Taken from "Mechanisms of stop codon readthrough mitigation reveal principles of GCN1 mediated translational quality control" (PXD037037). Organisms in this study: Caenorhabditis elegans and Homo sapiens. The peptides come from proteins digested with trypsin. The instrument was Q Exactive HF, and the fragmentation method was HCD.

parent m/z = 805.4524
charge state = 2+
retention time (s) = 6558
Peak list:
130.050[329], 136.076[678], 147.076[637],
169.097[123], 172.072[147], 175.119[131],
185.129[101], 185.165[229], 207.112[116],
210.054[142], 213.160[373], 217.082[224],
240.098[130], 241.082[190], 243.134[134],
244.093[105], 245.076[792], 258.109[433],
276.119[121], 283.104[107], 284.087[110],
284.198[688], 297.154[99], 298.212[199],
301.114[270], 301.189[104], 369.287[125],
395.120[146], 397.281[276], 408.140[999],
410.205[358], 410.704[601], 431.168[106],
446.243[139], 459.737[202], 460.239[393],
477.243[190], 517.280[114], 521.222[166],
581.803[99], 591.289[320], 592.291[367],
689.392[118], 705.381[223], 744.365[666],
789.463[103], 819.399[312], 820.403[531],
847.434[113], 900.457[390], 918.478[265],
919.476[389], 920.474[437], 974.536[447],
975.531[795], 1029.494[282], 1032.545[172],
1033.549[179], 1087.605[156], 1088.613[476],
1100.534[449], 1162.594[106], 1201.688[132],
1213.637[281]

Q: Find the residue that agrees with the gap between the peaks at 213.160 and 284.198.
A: The observed gap, 71.038, agrees with the residue mass of alanine (A), 71.037.

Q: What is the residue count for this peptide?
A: 15 residues in total.

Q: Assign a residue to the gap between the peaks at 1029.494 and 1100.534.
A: The gap amounts to 71.040; the matching residue is alanine (A) at residue mass 71.037.

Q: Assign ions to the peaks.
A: 175.119 [y1], 185.165 [a2], 213.160 [b2], 240.098 [int(AEG-H2O)], 258.109 [int(AEG)], 284.198 [b3], 298.212 [int(IAI)], 369.287 [a4], 397.281 [b4], 744.365 [y6], 900.457 [y8], 1029.494 [y9], 1100.534 [y10]

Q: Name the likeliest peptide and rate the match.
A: VIAIIAEGVPENQTR
Posterior probability: 99%
Likely co-fragmented peptide: DEYLIGEVVASERK [z=2] - 245.076 [b2], 408.140 [b3], 521.222 [b4], 689.392 [y6], 1087.605 [y10]